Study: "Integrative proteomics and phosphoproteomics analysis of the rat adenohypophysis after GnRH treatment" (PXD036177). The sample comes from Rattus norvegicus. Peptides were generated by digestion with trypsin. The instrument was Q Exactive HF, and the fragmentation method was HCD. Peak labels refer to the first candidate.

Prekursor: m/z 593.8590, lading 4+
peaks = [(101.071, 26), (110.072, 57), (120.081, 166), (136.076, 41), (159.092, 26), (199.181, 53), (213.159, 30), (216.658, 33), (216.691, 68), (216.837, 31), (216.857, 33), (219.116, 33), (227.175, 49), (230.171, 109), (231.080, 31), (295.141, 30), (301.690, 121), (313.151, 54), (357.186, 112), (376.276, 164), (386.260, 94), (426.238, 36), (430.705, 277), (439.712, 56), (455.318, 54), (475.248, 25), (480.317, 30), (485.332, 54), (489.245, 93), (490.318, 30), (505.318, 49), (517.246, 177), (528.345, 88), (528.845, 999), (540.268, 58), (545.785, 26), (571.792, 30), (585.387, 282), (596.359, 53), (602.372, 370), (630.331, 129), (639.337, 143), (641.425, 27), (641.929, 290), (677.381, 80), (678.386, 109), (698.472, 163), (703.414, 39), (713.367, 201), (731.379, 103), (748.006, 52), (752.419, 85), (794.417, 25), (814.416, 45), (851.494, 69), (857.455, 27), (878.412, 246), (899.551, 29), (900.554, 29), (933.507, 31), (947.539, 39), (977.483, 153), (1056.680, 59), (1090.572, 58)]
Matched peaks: y1 (376.28) | y2 (505.32) | y3 (602.37) | y3²⁺ (301.69) | y4²⁺ (480.32) | y5 (1056.68) | y5²⁺ (528.85) | y6²⁺ (585.39) | y7²⁺ (641.93) | y8²⁺ (698.47) | y9²⁺ (748.01) | b3 (517.25) | b4 (630.33) | b5 (731.38) | b6 (878.41) | b7 (977.48) | b8 (1090.57) | b5-H2O (713.37) | b6-CH4SO (814.42) | int LI-CO (199.18) | int VL (213.16) | int LI (227.18) | int PK(tmt) (455.32) | whole tag (230.17)
Shortlist:
- (tmt)-GDDITM(ox)VLILPK(tmt)PEK(tmt): secure, 99%
Molecular formula: C99[13C]12H189N20[15N]3O30S; Monoisotopic mass: 2371.4005 Da; Bonds covered: 12 of 14; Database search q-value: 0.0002; Observed mass: 2371.407 Da; Stretches of unproven order: G1-D3